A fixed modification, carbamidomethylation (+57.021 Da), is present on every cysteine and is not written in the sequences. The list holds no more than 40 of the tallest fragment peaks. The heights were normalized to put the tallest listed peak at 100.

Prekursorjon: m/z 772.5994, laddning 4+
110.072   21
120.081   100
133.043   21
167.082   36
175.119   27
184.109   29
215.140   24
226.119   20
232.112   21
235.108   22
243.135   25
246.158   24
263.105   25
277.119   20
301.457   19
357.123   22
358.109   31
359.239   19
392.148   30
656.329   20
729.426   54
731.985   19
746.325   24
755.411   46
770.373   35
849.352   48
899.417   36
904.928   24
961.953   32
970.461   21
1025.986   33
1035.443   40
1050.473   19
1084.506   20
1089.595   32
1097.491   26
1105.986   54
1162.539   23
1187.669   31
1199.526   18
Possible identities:
1. QMDFELLCQNGAREPVDNAENCHLAR: 0.99
Molecular formula: C126H199N41O44S3 | Calculated mass: 3086.3757 Da | Neutral mass: 3086.368 Da | Order not shown by the fragments: Q1-L6, G11-V16, C22-H23
What each peak is:
y1: 175.119
y2: 246.158
y3: 359.239
y5: 656.329
y6: 770.373
y7: 899.417
y8: 970.461
y9: 1084.506
y10: 1199.526
y16^2: 904.928
y17^2: 961.953
y18^2: 1025.986
y19^2: 1105.986
y20^2: 1162.539
y19-NH3^2: 1097.491
b3-H2O: 357.123
b3-NH3: 358.109
b6-H2O: 746.325
b18-H2O^2: 1050.473
a2: 232.112
int. EL-CO: 215.140
int. DF-CO: 235.108
int. EL: 243.135
int. DF: 263.105
int. FE: 277.119
int. DFE: 392.148
Imm-H: 110.072
Imm-F: 120.081
Imm-C(cam): 133.043

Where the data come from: Source species: Sus scrofa domesticus. Enzyme used for proteolysis: trypsin. Setup: Q Exactive HF, HCD.